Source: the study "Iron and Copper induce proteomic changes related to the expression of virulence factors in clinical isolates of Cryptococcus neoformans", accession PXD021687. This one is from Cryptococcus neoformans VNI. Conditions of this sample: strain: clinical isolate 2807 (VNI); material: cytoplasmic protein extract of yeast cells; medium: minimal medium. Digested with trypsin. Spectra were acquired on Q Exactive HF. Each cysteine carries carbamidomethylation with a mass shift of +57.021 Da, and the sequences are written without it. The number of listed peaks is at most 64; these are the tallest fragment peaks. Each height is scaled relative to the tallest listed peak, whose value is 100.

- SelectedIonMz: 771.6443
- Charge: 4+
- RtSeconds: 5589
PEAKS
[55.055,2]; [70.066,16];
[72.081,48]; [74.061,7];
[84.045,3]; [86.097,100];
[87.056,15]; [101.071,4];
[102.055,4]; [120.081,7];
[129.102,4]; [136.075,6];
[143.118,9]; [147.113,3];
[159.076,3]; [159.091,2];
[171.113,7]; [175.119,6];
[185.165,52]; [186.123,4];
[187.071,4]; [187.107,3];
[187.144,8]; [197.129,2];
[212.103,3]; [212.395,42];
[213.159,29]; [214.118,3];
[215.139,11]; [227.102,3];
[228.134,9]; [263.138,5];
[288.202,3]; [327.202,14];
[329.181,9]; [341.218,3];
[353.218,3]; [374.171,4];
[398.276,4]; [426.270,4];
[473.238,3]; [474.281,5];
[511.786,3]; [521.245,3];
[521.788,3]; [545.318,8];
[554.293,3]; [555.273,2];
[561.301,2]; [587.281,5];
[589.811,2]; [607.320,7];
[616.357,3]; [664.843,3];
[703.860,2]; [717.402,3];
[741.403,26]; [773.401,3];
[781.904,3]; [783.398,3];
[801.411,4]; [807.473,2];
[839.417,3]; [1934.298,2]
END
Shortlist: {"VLNVATHDSIGLGEDGPTHQPVETAAWLR": "very likely, 90%"}
Mass error: +0.3 ppm
Intensity explained: 68%
Bond coverage: 13 of 28
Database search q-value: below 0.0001
Protein's organism: Cryptococcus neoformans
Neutral mass: 3082.548 Da
Stretches of unproven order: V1-L2, A5-G11, L12-E14, G16-Q20, P21-E23
Peak identities: y1 at 175.119, y2 at 288.202, y3 at 474.281, y4 at 545.318, y5 at 616.357, y6 at 717.402, y9(2+) at 521.788, y14(2+) at 781.904, y15(2+) at 839.417, b2 at 213.159, b3 at 327.202, b4 at 426.270, b11(2+) at 554.293, b14(2+) at 703.860, a2 at 185.165, a4 at 398.276, internal-VA-CO at 143.118, internal-GE-CO at 159.076, internal-VA at 171.113, internal-NV-CO at 186.123, internal-GE at 187.071, internal-PV at 197.129, internal-NV at 214.118, internal-LN at 228.134, internal-IGLG at 341.218, P immonium at 70.066, V immonium at 72.081, T immonium at 74.061, E-H2O immonium at 84.045, L/I immonium at 86.097, N immonium at 87.056, Q immonium at 101.071, E immonium at 102.055, W immonium at 159.091